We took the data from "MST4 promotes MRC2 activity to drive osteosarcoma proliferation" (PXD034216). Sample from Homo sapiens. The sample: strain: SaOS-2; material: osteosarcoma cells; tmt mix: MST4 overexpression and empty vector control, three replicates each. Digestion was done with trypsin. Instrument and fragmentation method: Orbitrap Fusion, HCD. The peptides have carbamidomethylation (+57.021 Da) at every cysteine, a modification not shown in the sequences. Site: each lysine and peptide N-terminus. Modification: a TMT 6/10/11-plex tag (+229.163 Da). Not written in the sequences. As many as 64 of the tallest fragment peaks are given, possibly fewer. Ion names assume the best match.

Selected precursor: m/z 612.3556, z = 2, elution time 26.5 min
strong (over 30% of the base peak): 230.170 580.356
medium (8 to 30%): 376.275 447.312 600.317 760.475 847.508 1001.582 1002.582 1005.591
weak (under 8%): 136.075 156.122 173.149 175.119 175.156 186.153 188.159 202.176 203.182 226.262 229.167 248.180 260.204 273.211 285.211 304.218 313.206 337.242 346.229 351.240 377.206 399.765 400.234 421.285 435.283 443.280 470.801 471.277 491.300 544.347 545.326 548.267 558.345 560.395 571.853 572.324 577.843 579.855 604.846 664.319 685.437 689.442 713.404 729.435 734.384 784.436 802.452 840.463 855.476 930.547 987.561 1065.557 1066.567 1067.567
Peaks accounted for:
376.28 y1+
447.31 y2+
560.40 y3+
689.44 y4+
760.48 y5+
847.51 y6+
377.21 b1+
664.32 b4+
471.28 b3-CH4SO+
600.32 b4-CH4SO+
713.40 b5-CH4SO+
784.44 b6-CH4SO+
580.36 precursor-CH4SO++
230.17 tag ion
Peptide: M[Oxidation]SAELAK (90%)
Modified residues: oxidation on M1
Chemical formula: C47[13C]8H96N10[15N]2O16S
Theoretical neutral mass: 1222.6997 Da
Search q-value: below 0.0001
From protein: La-related protein 1 (LARP1, Q6PKG0)
Protein positions: 671-677
Taxon: Homo sapiens
Precursor neutral mass: 1222.697 Da
Residues the ladder does not order: none